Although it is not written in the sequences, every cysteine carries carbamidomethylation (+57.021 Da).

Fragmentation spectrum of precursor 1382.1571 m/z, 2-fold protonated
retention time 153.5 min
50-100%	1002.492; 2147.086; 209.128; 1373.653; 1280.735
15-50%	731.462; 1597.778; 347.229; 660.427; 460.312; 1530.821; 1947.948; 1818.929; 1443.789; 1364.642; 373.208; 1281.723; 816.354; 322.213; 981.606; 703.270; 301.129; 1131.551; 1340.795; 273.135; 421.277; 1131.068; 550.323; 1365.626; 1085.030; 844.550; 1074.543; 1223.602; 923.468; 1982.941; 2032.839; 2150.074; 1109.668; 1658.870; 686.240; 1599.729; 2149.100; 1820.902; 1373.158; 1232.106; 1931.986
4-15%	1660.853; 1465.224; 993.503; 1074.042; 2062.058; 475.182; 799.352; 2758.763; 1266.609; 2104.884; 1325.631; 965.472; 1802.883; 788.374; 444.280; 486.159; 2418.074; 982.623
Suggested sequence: NWSDAELECQSYGNGAHLASILSLK
Chance of being right: 0.99
Modifications: only the fixed ones
Calculated monoisotopic mass: 2762.2970 Da
Precursor error: +1.0 ppm
Bonds covered: 16 of 24
From protein: Regenerating islet-derived protein 4 (REG4, Q9BYZ8)
Neutral mass: 2762.300 Da
Residues whose order the peaks leave open: N1-W2, S3-D4, A5-E6, G13-N14, G15-A16, S20-I21, S23-K25
Interpreted peaks: y3 = 347.229 | y4 = 460.312 | y6 = 660.427 | y7 = 731.462 | y8 = 844.550 | y9 = 981.606 | y11 = 1109.668 | y13 = 1280.735 | y14 = 1443.789 | y15 = 1530.821 | y16 = 1658.870 | y17 = 1818.929 | y18 = 1947.948 | y21^2 = 1131.068 | y23^2 = 1232.106 | b2 = 301.129 | b6 = 703.270 | b7 = 816.354 | b18 = 2032.839 | y18-H2O^2 = 965.472 | y23-NH3^2 = 1223.602 | b4-NH3 = 486.159 | b6-NH3 = 686.240 | a2 = 273.135 | precursor-H2O^2 = 1373.158 | precursor-NH3^2 = 1373.653

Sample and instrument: Sample source (organism): Homo sapiens. Sample conditions: strain: LoVo. The sample was digested using trypsin. Tandem mass spectra were obtained by HCD.